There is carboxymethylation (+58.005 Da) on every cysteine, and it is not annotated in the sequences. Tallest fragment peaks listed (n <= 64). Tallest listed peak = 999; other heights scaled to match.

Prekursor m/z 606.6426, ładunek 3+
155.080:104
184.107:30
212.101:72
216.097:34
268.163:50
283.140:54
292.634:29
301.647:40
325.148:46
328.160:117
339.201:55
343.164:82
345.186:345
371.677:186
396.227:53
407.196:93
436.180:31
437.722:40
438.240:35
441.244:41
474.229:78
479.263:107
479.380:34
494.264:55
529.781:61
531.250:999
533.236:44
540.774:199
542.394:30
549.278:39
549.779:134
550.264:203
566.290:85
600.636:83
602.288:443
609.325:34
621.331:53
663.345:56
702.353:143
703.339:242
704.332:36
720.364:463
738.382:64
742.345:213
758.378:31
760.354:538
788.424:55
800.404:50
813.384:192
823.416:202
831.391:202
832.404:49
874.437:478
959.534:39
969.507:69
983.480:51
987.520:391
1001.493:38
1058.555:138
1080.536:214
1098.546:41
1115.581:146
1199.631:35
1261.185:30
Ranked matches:
1. GPP[Oxidation]GPQGLPGLAGTAGEP[Oxidation]GR (likely)
Neutral mass: 1816.906 Da
Identified fragments: 155.080 -> b(2), 268.163 -> int. GLP, 283.140 -> int. GPQ, 301.647 -> y(6)++, 325.148 -> b(4), 328.160 -> y(3)-NH3, 339.201 -> int. PGLA, 343.164 -> y(7)-H2O++, 345.186 -> y(3), 371.677 -> y(8)-H2O++, 407.196 -> y(9)-H2O++, 474.229 -> y(4), 531.250 -> y(5), 533.236 -> b(6)-NH3, 540.774 -> y(12)-H2O++, 549.779 -> y(12)++, 550.264 -> b(6), 566.290 -> int. P[Oxidation]GPQGL, 600.636 -> precursor-H2O+++, 602.288 -> y(6), 702.353 -> b(8)-H2O, 703.339 -> y(7), 720.364 -> b(8), 738.382 -> y(16)-H2O++, 742.345 -> y(8)-H2O, 760.354 -> y(8), 813.384 -> y(9)-H2O, 823.416 -> y(18)-H2O++, 831.391 -> y(9), 874.437 -> b(10), 969.507 -> b(11)-H2O, 983.480 -> y(11)-H2O, 987.520 -> b(11), 1001.493 -> y(11), 1058.555 -> b(12), 1080.536 -> y(12)-H2O, 1098.546 -> y(12), 1115.581 -> b(13)

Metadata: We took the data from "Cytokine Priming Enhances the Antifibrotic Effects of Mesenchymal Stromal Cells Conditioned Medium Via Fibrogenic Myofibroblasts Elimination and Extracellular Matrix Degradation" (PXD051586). Species of origin: Homo sapiens. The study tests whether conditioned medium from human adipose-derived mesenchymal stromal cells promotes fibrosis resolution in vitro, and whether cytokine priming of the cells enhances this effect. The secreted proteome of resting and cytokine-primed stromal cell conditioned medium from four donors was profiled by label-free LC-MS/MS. Sample details: strain: adipose-derived mesenchymal stromal cells; material: conditioned medium; treatment: none (resting); extract: proteins retained on 3 kDa filter. The proteins had been digested by trypsin. Instrument = Orbitrap Fusion.